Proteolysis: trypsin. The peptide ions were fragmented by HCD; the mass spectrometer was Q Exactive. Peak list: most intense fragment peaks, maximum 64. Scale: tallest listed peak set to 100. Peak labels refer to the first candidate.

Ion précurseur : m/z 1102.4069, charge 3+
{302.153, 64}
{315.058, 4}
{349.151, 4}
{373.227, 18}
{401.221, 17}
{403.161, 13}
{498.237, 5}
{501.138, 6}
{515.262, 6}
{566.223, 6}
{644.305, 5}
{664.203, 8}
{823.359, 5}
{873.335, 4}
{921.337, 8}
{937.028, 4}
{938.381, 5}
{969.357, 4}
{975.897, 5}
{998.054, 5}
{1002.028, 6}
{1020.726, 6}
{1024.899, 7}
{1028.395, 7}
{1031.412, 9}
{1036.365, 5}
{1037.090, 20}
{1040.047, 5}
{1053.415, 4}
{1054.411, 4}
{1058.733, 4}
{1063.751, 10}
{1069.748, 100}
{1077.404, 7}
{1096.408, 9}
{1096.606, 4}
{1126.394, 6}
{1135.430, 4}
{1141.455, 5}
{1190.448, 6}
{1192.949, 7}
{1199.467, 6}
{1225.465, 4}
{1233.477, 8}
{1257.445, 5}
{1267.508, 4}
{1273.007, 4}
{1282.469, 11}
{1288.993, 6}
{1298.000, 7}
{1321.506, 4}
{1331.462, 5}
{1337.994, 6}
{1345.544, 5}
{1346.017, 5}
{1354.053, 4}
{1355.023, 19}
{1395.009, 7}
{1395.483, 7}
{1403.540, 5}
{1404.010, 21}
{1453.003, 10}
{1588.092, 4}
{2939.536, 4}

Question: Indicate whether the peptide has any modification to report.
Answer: Yes. What should be reported: phosphorylation on S7 and phosphorylation on S26.

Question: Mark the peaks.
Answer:
- 315.058: y(2)
- 501.138: y(3)
- 664.203: y(4)
- 921.337: y(6)
- 1036.365: y(7)
- 873.335: y(13)²⁺
- 1024.899: y(16)²⁺
- 1190.448: y(19)²⁺
- 1331.462: y(21)²⁺
- 1453.003: y(23)²⁺
- 1002.028: y(24)³⁺
- 1058.733: y(26)³⁺
- 302.153: b(3)
- 401.221: b(4)
- 515.262: b(5)
- 644.305: b(6)
- 1257.445: b(11)
- 1028.395: b(18)²⁺
- 1135.430: b(20)²⁺
- 1192.949: b(21)²⁺
- 1321.506: b(23)²⁺
- 403.161: y(3)-H3PO4
- 566.223: y(4)-H3PO4
- 823.359: y(6)-H3PO4
- 938.381: y(7)-H3PO4
- 1053.415: y(8)-H3PO4
- 1267.508: y(10)-H3PO4
- 975.897: y(16)-H3PO4²⁺
- 1141.455: y(19)-H3PO4²⁺
- 1282.469: y(21)-H3PO4²⁺
- 1404.010: y(23)-H3PO4²⁺
- 498.237: b(5)-NH3
- 1354.053: b(24)-H3PO4²⁺
- 373.227: a(4)
- 1069.748: p-H3PO4³⁺
- 1096.408: p-H2O³⁺
- 1054.411: y(8)-H3PO4+i

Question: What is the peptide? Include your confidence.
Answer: MGLVNES[+79.9663]DSEDSSEHDKDVDDEKYWS[+79.9663]E [98%]